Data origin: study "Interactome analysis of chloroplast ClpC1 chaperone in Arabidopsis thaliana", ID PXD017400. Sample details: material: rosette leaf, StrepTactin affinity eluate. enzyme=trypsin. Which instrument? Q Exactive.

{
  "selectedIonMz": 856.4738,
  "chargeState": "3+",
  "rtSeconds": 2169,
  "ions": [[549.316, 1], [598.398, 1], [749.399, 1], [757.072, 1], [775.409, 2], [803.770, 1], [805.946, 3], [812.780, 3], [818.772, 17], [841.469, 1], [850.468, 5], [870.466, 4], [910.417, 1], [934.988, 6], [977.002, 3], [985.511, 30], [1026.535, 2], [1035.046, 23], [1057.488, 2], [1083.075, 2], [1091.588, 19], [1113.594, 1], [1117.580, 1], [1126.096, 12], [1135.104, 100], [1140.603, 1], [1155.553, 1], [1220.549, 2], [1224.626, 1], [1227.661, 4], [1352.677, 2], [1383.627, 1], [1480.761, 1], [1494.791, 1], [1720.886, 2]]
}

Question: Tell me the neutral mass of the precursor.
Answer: Neutral mass = 3 × (m/z − 1.00728) = 2566.400 Da.

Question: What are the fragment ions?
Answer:
549.32	y4
775.41	y6 +PE
749.40	y11 2+
805.95	y12 2+ +L
870.47	y13 2+ +E
934.99	y14 2+ +E
985.51	y15 2+ +T
1035.05	y16 2+ +V
1091.59	y17 2+ +L
1135.10	y18 2+ +S
757.07	y18 3+
1227.66	y19 2+ +K(+57.02)
818.77	y19 3+
598.40	b5
1224.63	y9-NH3
1352.68	y10-NH3
1480.76	y11-NH3
977.00	y15-NH3 2+
1026.54	y16-NH3 2+
1083.08	y17-NH3 2+
1126.10	y18-H2O 2+
850.47	precursor-H2O 3+

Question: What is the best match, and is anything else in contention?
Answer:
#1 IK(+57.02)SLVTEELKQYFRPEFLNR (fairly high)